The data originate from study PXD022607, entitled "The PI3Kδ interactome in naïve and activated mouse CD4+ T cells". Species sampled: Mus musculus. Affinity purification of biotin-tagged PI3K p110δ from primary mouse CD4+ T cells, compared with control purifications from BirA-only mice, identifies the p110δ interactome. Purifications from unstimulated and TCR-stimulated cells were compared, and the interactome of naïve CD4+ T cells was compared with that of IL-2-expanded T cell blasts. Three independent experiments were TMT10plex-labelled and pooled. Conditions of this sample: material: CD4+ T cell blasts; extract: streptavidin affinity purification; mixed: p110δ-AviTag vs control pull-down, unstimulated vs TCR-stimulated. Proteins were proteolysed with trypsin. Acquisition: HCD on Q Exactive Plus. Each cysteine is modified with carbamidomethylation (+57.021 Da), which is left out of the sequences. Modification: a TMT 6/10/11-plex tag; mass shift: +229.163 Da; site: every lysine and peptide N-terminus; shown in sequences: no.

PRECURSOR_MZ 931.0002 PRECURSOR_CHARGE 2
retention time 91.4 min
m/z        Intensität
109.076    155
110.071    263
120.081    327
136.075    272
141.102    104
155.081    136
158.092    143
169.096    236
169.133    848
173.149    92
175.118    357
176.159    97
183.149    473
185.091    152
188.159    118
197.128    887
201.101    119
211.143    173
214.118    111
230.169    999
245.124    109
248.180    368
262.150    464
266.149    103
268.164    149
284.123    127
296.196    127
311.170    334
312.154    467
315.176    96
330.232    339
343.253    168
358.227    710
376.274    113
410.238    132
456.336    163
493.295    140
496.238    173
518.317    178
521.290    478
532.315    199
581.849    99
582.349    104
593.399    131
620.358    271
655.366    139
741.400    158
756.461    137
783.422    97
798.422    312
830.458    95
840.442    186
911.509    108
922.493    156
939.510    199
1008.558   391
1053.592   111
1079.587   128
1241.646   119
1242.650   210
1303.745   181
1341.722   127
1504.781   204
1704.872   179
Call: QYVYGVLFSLAESR 0.99
Chemical formula: C84[13C]4H134N19[15N]O24 | Theoretical neutral mass: 1859.9984 Da | Precursor mass error: -6.8 ppm | Matched intensity: 36% | Cleavages seen: 8 of 13 | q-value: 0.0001 | Neutral mass: 1859.986 Da | Residues the ladder does not order: L7-E12
Labelled peaks:
| m/z | ion |
|---|---|
| 120.081 | F immonium |
| 136.075 | Y immonium |
| 158.092 | y1-NH3 |
| 175.118 | y1 |
| 230.169 | intact tag |
| 245.124 | y2-NH3 |
| 262.150 | y2 |
| 330.232 | a1 |
| 358.227 | b1 |
| 493.295 | a2 |
| 521.290 | b2 |
| 620.358 | b3 |
| 783.422 | b4 |
| 840.442 | b5 |
| 911.509 | a6 |
| 922.493 | y8 |
| 939.510 | b6 |
| 1241.646 | y11 |